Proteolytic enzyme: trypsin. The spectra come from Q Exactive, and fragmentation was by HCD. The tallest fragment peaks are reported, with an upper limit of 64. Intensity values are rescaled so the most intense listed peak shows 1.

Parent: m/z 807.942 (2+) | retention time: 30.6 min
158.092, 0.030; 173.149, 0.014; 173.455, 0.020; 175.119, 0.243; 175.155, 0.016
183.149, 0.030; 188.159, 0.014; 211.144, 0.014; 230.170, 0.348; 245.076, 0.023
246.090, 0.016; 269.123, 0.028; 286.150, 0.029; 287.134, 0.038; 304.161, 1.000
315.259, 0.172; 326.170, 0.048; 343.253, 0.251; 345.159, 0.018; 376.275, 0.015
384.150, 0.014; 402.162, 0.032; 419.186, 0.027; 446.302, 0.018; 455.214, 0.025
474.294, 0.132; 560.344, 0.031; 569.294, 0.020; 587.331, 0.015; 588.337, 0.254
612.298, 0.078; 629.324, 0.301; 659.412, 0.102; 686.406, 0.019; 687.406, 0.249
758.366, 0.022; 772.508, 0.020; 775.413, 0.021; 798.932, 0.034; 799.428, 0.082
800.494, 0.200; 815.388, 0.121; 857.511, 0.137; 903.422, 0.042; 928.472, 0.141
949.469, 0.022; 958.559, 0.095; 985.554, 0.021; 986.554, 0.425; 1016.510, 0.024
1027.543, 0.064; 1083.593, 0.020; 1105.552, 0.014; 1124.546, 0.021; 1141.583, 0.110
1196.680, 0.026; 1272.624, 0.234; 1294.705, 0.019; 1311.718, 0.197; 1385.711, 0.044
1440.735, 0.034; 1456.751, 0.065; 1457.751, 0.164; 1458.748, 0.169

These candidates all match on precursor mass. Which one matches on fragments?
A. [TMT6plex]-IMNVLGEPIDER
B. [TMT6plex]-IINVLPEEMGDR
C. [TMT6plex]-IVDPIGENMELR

A.

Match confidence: 0.99
Peak labels:
158.092 → y1-NH3+
175.119 → y1+
183.149 → int PI-CO
211.144 → int PI
230.170 → whole tag
245.076 → int DE
246.090 → int MN
286.150 → y2-H2O+
287.134 → y2-NH3+
304.161 → y2+
315.259 → a1+
326.170 → int PID
343.253 → b1+
345.159 → int MNV
402.162 → y3-NH3+
419.186 → y3+
446.302 → a2+
455.214 → int EPID
474.294 → b2+
560.344 → a3+
588.337 → b3+
612.298 → y5-NH3+
629.324 → y5+
659.412 → a4+
687.406 → b4+
758.366 → y6+
798.932 → precursor-H2O++
799.428 → precursor-NH3++
800.494 → b5+
815.388 → y7+
857.511 → b6+
928.472 → y8+
958.559 → a7+
986.554 → b7+
1027.543 → y9+
1141.583 → y10+
1196.680 → b9+
1272.624 → y11+
1311.718 → b10+